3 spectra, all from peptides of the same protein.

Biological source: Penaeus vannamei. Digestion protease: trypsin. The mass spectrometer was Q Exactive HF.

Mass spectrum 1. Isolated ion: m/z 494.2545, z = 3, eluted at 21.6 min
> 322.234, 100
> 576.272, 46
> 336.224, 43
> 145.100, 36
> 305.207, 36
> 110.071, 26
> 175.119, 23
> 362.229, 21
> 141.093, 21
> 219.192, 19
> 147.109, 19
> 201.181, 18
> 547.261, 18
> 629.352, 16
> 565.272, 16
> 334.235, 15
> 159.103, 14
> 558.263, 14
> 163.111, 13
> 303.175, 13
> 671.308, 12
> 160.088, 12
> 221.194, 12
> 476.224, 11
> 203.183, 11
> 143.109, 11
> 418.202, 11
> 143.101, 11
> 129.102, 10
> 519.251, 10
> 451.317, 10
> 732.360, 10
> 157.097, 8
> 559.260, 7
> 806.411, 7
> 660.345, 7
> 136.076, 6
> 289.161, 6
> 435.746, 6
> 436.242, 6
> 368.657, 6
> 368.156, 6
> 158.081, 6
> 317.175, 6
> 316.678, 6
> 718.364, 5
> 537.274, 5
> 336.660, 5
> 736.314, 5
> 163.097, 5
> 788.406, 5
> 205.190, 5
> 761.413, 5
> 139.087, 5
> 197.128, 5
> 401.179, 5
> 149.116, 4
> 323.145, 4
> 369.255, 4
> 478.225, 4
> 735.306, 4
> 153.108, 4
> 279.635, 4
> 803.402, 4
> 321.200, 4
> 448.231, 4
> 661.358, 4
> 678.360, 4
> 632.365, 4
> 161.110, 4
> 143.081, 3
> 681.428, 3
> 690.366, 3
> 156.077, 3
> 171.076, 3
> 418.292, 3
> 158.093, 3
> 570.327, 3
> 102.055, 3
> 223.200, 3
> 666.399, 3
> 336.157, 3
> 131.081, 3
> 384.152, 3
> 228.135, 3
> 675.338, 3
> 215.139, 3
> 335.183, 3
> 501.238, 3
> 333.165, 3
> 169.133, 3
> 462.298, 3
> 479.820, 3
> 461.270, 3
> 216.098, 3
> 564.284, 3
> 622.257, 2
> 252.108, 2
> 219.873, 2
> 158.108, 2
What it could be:
* EINHAIAGVGTNER | 99%
Matched peaks: {"a1": 102.06, "H immonium": 110.07, "y1-NH3": 158.09, "y1": 175.12, "a2": 215.14, "int. AGV": 228.14, "y5-H2O++": 279.64, "int. NHA": 323.15, "y3-NH3": 401.18, "y3": 418.20, "b4-H2O": 476.22, "y4-H2O": 501.24, "y4": 519.25, "a5": 537.27, "b5-H2O": 547.26, "y5-H2O": 558.26, "b5": 565.27, "y5": 576.27, "b6-H2O": 660.35, "y6": 675.34, "b6": 678.36, "y7": 732.36, "b8-H2O": 788.41, "y8": 803.40, "b8": 806.41}

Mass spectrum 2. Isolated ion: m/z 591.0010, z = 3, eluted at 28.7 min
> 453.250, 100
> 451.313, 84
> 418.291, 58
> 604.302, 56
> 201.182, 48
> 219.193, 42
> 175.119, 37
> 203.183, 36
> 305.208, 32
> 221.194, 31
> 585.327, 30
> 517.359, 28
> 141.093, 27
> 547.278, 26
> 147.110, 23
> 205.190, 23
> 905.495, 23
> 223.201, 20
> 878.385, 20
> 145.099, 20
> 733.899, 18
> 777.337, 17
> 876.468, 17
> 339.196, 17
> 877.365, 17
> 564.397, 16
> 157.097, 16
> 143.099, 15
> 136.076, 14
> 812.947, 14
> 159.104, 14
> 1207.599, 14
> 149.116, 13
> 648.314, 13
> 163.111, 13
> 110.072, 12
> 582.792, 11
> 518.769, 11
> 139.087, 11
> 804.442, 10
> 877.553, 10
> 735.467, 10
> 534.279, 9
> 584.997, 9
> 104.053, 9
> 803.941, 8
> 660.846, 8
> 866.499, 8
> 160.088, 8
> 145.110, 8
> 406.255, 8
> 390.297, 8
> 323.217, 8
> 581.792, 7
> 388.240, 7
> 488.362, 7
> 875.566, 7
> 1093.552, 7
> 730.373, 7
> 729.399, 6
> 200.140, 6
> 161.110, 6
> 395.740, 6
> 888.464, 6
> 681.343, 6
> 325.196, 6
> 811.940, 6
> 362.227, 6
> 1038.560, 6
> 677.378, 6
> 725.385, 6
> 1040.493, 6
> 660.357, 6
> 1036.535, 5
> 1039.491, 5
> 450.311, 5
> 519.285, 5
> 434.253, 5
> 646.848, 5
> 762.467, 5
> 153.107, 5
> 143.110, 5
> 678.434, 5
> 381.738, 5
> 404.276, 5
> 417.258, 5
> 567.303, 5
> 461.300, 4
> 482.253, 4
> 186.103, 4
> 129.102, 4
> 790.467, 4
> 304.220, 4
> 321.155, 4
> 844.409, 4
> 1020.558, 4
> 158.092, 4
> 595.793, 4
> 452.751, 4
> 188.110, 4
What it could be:
* (+304.21)-RSEIDMGNIK(+304.21) | 99%
Matched peaks: {"M immonium": 104.05, "cleaved tag": 305.21, "b3++": 339.20, "b4++": 395.74, "y1": 451.31, "b5++": 453.25, "b6++": 518.77, "b7++": 547.28, "y2": 564.40, "p-H2O+++": 585.00, "p-NH3+++": 585.33, "b8-NH3++": 595.79, "b8++": 604.30, "y9-H2O++": 646.85, "b3-NH3": 660.36, "b9++": 660.85, "b3": 677.38, "y3": 678.43, "y4": 735.47, "a4": 762.47, "b4": 790.47, "y5": 866.50, "b5-NH3": 888.46, "b5": 905.50, "b6": 1036.54, "b7": 1093.55, "b8": 1207.60}

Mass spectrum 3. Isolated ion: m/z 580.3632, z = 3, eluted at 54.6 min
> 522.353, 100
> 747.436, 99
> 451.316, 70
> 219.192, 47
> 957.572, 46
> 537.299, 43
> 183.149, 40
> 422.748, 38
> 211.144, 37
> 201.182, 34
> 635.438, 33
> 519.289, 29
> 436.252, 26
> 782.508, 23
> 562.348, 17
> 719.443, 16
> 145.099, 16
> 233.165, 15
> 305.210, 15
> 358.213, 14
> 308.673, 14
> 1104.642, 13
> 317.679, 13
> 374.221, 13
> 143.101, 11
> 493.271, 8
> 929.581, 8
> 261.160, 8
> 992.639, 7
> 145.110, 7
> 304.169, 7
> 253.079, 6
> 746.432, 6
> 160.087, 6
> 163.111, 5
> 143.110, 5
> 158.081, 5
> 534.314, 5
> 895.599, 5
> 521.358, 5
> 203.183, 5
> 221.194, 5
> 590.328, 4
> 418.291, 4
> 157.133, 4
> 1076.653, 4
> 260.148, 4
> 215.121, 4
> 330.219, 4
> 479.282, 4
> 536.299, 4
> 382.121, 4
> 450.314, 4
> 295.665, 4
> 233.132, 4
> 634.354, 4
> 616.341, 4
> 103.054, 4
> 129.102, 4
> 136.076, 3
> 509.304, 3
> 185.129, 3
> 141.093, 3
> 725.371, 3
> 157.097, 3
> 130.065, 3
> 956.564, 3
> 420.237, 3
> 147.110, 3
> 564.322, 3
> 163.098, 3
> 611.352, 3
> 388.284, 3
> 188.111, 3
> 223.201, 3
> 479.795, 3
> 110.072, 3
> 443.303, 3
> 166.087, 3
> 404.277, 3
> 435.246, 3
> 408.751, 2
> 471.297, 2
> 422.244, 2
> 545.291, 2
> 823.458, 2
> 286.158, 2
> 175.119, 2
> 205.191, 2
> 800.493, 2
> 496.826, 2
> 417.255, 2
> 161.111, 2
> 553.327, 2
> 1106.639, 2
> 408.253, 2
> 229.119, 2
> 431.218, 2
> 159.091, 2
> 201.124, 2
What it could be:
* (+304.21)-MTPLPLFLAK(+304.21) | 99%
Matched peaks: {"int. LA-CO": 157.13, "int. PL-CO": 183.15, "int. LA": 185.13, "int. PL": 211.14, "int. LF-CO": 233.17, "int. LF": 261.16, "cleaved tag": 305.21, "int. PLF": 358.21, "a1": 408.25, "b1": 436.25, "y1": 451.32, "int. LPLF": 471.30, "y6++": 496.83, "a2": 509.30, "b2-H2O": 519.29, "y2": 522.35, "b2": 537.30, "b3-H2O": 616.34, "b3": 634.35, "y3": 635.44, "a4": 719.44, "b4": 747.44, "y4": 782.51, "y5": 895.60, "a6": 929.58, "b6": 957.57, "y6": 992.64, "b7": 1104.64}

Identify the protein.
Annexin (C7M84_020853, A0A3R7QA34).

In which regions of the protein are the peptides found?
MTPLPLFLAK (88-97), EINHAIAGVGTNER (98-111), RSEIDMGNIK (278-287).

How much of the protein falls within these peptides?
34/320 residues (11%).